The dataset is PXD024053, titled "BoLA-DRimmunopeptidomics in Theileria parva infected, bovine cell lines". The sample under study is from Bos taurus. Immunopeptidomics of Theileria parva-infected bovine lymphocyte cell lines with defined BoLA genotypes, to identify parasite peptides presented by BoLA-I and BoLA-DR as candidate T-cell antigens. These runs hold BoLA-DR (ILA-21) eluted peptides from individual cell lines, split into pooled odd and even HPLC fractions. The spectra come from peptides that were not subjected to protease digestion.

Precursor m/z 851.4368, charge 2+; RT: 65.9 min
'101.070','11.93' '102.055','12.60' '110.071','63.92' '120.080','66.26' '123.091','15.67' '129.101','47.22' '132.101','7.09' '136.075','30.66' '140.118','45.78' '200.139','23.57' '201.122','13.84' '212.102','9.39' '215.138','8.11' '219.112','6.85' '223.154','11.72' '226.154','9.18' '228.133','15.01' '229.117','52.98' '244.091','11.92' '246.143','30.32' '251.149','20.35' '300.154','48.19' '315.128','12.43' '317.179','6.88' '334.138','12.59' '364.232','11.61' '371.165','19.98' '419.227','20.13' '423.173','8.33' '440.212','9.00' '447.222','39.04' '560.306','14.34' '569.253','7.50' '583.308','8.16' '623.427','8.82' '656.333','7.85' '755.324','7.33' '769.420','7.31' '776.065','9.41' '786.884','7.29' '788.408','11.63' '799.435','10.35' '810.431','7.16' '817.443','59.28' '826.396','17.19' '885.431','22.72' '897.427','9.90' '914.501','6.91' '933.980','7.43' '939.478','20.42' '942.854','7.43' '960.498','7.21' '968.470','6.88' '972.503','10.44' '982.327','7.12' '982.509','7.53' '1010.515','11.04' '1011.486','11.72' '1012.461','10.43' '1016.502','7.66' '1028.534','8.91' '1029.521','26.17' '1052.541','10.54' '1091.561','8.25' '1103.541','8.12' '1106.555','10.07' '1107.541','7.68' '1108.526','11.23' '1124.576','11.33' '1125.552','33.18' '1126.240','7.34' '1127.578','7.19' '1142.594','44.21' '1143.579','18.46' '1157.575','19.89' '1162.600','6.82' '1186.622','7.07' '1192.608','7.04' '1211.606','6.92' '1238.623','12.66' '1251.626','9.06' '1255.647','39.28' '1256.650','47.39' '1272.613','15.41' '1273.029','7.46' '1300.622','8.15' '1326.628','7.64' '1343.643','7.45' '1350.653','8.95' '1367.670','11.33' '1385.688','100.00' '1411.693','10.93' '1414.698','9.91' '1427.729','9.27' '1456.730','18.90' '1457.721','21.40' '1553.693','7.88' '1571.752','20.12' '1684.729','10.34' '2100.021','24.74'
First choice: LDAFLKEPDLNEANL
Probability: 0.99
Chemical formula: C76H120N18O26
Precursor mass error: -1.8 ppm
Cleavages seen: 12 of 14
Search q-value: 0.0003
Species: Bos taurus
Observed mass: 1700.859 Da
Ion assignments: [(132.101, "y1"), (246.143, "y2"), (317.179, "y3"), (885.431, "y8"), (1255.647, "y11"), (229.117, "b2"), (300.154, "b3"), (447.222, "b4"), (560.306, "b5"), (817.443, "b7"), (914.501, "b8"), (1029.521, "b9"), (1142.594, "b10"), (1256.650, "b11"), (1385.688, "b12"), (1456.730, "b13"), (228.133, "y2-H2O"), (1571.752, "y14-NH3"), (799.435, "b7-H2O"), (1367.670, "b12-H2O"), (201.122, "a2"), (419.227, "a4"), (219.112, "internal AF"), (244.091, "internal NE"), (315.128, "internal NEA"), (334.138, "internal DAF"), (440.212, "internal PDLN"), (569.253, "internal PDLNE"), (102.055, "imm E"), (120.080, "imm F")]